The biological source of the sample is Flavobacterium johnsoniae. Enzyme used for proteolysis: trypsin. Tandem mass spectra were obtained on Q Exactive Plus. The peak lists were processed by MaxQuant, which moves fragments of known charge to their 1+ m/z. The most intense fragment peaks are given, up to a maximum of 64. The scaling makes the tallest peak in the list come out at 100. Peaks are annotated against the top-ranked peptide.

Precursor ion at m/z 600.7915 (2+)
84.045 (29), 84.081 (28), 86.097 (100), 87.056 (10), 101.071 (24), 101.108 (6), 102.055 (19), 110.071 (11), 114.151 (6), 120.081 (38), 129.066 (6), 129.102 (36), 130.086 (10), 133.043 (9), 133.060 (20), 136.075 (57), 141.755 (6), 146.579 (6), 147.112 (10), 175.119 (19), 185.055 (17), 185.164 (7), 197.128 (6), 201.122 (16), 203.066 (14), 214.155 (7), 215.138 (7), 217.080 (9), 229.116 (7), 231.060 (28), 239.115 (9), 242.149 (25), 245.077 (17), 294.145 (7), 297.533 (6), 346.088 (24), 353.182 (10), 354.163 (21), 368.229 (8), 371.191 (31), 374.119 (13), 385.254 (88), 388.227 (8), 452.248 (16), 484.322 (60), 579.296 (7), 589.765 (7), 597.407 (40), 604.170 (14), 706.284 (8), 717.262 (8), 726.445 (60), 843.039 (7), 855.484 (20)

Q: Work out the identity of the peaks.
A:
84.05,imm E-H2O
86.10,imm L/I
102.06,imm E
175.12,y1
197.13,internal VP
203.07,a2
217.08,internal DE-CO
231.06,b2
245.08,internal DE
346.09,b3
368.23,y3-NH3
374.12,internal DEE
385.25,y3
484.32,y4
597.41,y5
604.17,b5
717.26,b6
726.45,y6
855.48,y7

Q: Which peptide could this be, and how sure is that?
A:
1) DDDEEIVPLR (confidence 99%)